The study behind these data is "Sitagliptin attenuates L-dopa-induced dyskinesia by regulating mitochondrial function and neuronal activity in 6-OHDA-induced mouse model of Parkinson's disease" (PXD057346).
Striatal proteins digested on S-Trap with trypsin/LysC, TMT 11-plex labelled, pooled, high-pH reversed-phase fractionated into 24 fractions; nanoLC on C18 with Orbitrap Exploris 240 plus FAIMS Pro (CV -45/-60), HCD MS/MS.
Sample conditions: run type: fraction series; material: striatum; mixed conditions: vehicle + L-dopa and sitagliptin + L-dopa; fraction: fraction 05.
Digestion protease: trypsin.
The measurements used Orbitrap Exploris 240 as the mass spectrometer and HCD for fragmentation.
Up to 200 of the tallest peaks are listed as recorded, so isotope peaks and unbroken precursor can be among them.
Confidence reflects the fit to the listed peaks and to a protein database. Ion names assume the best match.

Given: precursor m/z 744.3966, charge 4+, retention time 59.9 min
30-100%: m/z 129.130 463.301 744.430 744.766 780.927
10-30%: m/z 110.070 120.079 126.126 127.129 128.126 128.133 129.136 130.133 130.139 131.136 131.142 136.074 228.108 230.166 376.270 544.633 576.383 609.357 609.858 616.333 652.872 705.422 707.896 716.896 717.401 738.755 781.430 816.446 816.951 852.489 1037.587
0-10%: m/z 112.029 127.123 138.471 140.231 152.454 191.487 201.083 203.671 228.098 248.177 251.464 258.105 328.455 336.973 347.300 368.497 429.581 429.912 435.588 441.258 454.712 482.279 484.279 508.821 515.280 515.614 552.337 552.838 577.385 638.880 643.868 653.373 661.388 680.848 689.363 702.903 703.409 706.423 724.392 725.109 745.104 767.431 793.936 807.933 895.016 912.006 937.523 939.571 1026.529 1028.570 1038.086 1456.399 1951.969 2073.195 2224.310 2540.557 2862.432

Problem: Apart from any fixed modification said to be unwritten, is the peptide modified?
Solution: Modified: yes (a TMT 6/10/11-plex tag on the N-terminus, a TMT 6/10/11-plex tag on K1 and a TMT 6/10/11-plex tag on K20).

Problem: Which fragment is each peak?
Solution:
  376.27 y1
  463.30 y2
  576.38 y3
  705.42 y4
  852.49 y5
  508.82 b5^2
  552.34 b6^2
  609.36 b7^2
  652.87 b8^2
  716.90 b9^2
  780.93 b10^2
  816.45 b11^2
  1026.53 b14^2
  643.87 b8-H2O^2
  707.90 b9-H2O^2
  807.93 b11-NH3^2
  201.08 int(EA)
  258.11 int(QE)
  120.08 imm F
  136.07 imm Y
  230.17 whole tag
  126.13 reporter
  127.12 reporter
  127.13 reporter
  128.13 reporter
  128.13 reporter
  129.13 reporter
  129.14 reporter
  130.13 reporter
  130.14 reporter
  131.14 reporter
  131.14 reporter
  552.84 b6^2 13C
  577.39 y3 13C
  609.86 b7^2 13C
  653.37 b8^2 13C
  706.42 y4 13C
  717.40 b9^2 13C
  781.43 b10^2 13C
  816.95 b11^2 13C

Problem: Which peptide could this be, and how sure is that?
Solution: [TMT6plex]-K[TMT6plex]QTTVSNSQQAYQEAFEISK[TMT6plex] (firm)

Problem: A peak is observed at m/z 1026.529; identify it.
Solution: The peak at m/z 1026.529 is assigned to b14^2, which represents the first 14 residues (KQTTVSNSQQAYQE), charge 2+.

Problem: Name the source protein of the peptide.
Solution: 14-3-3 protein beta/alpha (Ywhab, Q9CQV8), residues 140 to 159.

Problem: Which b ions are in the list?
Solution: b5, b6, b7, b8, b9, b10, b11 and b14.